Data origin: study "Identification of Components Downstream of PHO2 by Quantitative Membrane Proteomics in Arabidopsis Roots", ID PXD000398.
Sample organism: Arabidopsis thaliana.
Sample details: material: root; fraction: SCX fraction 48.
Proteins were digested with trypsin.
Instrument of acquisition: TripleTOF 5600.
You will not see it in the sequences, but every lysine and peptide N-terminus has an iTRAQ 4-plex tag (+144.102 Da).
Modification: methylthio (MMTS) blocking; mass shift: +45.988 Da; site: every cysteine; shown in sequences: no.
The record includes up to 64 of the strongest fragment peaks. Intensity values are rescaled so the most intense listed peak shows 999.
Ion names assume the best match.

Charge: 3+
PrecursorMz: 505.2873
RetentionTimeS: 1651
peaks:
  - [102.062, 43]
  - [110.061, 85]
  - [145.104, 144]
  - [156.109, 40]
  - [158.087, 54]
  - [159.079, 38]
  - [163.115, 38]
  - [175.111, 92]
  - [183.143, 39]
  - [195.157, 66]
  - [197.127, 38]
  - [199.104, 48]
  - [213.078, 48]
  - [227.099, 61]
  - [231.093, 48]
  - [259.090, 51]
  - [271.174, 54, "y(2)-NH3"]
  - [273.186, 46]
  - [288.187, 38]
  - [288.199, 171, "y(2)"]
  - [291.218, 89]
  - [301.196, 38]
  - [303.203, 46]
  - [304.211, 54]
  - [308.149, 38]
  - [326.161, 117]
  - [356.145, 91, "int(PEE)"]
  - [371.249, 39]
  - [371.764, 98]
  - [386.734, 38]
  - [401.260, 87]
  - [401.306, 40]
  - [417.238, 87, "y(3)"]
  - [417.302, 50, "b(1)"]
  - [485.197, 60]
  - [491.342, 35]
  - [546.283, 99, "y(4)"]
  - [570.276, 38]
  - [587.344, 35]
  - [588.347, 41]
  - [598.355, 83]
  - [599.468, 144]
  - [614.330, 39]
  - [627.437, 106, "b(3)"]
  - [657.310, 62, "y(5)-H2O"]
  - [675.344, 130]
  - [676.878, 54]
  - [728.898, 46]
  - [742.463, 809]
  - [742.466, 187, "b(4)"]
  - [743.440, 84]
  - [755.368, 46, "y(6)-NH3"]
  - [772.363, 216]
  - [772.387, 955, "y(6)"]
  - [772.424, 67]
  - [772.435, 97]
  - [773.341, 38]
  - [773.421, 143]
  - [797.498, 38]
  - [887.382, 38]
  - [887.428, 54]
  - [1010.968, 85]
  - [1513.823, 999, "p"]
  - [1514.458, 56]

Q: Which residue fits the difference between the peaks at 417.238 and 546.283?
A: The difference is 129.045, which corresponds to glutamate (E), residue mass 129.043.

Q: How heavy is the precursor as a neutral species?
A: A neutral mass of 1512.840 Da follows from (m/z − 1.00728) × 3.

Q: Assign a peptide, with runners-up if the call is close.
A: KPIDPEEELR
P(correct): 99%

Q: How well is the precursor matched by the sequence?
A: Taking 505.2870 as the calculated m/z, the error equals +0.6 ppm.